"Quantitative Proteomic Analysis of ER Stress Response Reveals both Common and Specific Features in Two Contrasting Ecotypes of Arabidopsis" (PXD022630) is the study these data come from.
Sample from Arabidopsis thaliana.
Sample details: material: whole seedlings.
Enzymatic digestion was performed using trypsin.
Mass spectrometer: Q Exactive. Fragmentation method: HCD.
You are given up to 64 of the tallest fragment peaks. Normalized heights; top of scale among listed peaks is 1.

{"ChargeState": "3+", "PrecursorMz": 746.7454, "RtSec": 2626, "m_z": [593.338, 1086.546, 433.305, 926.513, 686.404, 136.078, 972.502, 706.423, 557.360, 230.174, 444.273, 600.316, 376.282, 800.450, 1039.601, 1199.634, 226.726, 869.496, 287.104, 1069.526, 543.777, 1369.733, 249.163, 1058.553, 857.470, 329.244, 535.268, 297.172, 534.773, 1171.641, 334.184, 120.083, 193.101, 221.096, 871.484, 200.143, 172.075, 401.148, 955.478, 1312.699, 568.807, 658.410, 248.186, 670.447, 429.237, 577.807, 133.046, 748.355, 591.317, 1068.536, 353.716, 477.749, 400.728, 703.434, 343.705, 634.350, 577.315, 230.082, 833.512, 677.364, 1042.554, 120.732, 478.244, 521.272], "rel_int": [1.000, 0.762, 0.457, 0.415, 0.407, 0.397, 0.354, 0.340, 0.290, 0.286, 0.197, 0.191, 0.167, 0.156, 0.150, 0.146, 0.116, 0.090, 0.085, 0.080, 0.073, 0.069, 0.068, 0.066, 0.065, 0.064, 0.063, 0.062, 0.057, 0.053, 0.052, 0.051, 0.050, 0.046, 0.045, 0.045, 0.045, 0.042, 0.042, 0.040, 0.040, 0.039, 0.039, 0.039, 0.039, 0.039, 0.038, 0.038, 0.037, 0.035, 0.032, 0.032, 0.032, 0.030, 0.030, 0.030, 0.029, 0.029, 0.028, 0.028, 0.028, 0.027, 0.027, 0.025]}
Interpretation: [TMT6plex]-VDLENGDNILGYIC[Carbamidomethyl]GK[TMT6plex] [99%]
Chemical formula: C92[13C]8H162N22[15N]2O31S | Error: +16.8 ppm | Neutral mass: 2237.214 Da | Order not fixed by the main ion series: none
Matched peaks:
* 593.338 = y3+
* 1086.546 = b8+
* 433.305 = y2+
* 926.513 = y6+
* 686.404 = b4+
* 136.078 = Imm-Y
* 972.502 = b7+
* 706.423 = y4+
* 557.360 = b3+
* 230.174 = tag ion
* 444.273 = b2+
* 376.282 = y1+
* 800.450 = b5+
* 1039.601 = y7+
* 1199.634 = b9+
* 869.496 = y5+
* 287.104 = int(NGD)
* 1069.526 = b8-NH3+
* 1369.733 = b11+
* 1058.553 = a8+
* 857.470 = b6+
* 329.244 = b1+
* 297.172 = y3++
* 1171.641 = a9+
* 334.184 = int(LGY)
* 193.101 = int(GY-CO)
* 221.096 = int(GY)
* 172.075 = int(NG)
* 401.148 = int(NGDN)
* 658.410 = a4+
* 133.046 = Imm-C(cam)
* 1068.536 = b8-H2O+
* 353.716 = y4++
* 230.082 = int(DN)